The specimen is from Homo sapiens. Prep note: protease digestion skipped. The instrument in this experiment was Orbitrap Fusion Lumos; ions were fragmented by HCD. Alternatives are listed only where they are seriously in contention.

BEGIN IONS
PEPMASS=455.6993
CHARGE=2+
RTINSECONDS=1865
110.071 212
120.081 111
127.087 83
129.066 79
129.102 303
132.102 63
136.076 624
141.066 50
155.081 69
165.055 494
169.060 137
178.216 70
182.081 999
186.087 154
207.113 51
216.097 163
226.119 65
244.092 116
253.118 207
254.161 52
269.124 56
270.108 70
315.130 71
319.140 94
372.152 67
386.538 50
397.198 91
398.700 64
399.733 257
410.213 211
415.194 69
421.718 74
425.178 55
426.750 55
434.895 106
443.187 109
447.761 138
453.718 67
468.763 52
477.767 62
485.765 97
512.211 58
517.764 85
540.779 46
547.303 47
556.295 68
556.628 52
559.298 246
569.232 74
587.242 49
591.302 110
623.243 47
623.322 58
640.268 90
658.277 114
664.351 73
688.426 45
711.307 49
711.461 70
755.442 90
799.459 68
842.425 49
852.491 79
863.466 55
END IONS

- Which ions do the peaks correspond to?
  182.081,y1 +Y
253.118,y2 +A
216.097,b2 +SQ
415.194,b5 +AGA
587.242,b7 +DG
658.277,b8 +A
269.124,b3-H2O
270.108,b3-NH3
512.211,b6-H2O
569.232,b7-H2O
640.268,b8-H2O
711.307,b9-H2O
244.092,int GAD
315.130,int AGAD
136.076,imm Y

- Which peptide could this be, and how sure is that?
  SQAGADGAAY (0.98)